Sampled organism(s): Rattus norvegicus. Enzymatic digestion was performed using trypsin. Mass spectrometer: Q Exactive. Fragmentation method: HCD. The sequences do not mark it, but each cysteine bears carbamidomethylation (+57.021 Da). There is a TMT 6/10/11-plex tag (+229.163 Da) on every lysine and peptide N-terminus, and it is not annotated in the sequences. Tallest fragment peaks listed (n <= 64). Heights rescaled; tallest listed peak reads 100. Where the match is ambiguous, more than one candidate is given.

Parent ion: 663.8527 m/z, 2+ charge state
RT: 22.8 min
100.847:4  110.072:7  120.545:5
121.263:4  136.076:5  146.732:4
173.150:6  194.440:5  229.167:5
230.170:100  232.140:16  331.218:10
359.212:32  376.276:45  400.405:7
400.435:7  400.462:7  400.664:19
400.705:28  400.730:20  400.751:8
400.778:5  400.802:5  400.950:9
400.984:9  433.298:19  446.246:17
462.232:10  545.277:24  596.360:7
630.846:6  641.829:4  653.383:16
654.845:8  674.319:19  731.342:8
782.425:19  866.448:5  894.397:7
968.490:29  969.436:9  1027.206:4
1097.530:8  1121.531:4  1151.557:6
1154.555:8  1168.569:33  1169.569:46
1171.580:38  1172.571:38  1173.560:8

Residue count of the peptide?
It contains 8 residues.

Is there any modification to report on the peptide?
Negative.

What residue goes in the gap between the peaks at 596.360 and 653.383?
The interval measures 57.023 and matches glycine (G), residue mass 57.021.

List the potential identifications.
{"EGEEGYGK": "99%"}

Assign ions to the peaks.
mz,ion
376.276,y1
433.298,y2
596.360,y3
653.383,y4
782.425,y5
968.490,y7
359.212,b1
545.277,b3
674.319,b4
731.342,b5
894.397,b6
331.218,a1
654.845,precursor-H2O²⁺
136.076,Y immonium
230.170,intact tag

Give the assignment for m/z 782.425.
Assignment for m/z 782.425: y5, i.e. the last 5 residues (EGYGK), charge 1+.